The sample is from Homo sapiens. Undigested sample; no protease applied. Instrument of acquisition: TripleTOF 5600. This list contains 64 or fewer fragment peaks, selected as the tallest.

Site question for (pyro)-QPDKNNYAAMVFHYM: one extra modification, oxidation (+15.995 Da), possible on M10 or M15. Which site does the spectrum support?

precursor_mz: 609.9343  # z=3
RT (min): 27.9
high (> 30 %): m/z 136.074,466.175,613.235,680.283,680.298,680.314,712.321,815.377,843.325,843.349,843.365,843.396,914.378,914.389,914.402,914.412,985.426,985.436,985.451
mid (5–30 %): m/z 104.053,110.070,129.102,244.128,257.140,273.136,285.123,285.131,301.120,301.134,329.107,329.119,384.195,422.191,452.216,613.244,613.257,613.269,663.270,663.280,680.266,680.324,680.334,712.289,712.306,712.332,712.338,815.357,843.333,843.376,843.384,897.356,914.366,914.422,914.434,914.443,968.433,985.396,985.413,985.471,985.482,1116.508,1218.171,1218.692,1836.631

A fit to y2 at 329.119, y3 at 466.175 and y4 at 613.244 is obtained with M15 and not with M10. It is on M15, making the peptide (pyro)-QPDKNNYAAMVFHYM(ox).

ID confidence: 98%
Peak assignments:
* 104.053 = Imm-M
* 110.070 = Imm-H
* 136.074 = Imm-Y
* 244.128 = int. DK
* 257.140 = int. FH-28
* 273.136 = int. HY-28
* 285.131 = int. FH
* 301.134 = int. HY
* 329.119 = y2
* 422.191 = b7^2+
* 452.216 = b4
* 466.175 = y3
* 613.244 = y4
* 663.270 = b6-17
* 680.283 = y11-17^2+
* 680.298 = b6
* 712.306 = y5
* 815.377 = a7
* 843.349 = y6
* 843.365 = b7
* 914.389 = y7
* 914.402 = b8
* 985.426 = y8
* 985.436 = b9